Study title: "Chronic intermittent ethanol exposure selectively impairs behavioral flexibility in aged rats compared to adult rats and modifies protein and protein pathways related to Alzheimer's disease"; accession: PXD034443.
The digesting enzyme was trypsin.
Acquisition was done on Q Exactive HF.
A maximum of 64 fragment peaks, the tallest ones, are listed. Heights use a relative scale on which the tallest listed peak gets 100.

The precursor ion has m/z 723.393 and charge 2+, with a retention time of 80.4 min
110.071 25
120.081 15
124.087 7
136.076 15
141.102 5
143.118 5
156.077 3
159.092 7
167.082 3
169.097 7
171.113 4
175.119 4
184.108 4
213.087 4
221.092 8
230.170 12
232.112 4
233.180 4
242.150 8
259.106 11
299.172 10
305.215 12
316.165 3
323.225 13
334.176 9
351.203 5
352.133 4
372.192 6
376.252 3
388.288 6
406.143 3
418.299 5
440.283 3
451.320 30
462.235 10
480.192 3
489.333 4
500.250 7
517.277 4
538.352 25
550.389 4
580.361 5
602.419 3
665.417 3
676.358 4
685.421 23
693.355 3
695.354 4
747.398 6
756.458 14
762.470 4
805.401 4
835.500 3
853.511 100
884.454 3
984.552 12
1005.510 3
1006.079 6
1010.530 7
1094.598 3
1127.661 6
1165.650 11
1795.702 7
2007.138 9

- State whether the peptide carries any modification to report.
  Yes: a TMTpro tag on K10.

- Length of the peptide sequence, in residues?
  It contains 10 residues.

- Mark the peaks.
  853.511: y5, 451.320: y1, 538.352: y2, 685.421: y3, 120.081: immonium F, 136.076: immonium Y, 756.458: y4, 305.215: whole tag, 984.552: y6, 462.235: b4, 299.172: internal GIQ, 334.176: b3, 242.150: internal IQ, 221.092: b2, 169.097: internal PA, 143.118: internal GI-28, 141.102: internal PA-28, 171.113: internal GI, 1094.598: y7-18, 835.500: y5-18, 316.165: b3-18

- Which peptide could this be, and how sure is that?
  YGIQMPAFSK[+304.2071], probability 99%

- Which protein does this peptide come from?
  IQ motif containing GTPase activating protein 1 (Iqgap1, A0A8I6AJK7), residues 311 to 320 (other genes whose proteins hold it: 2).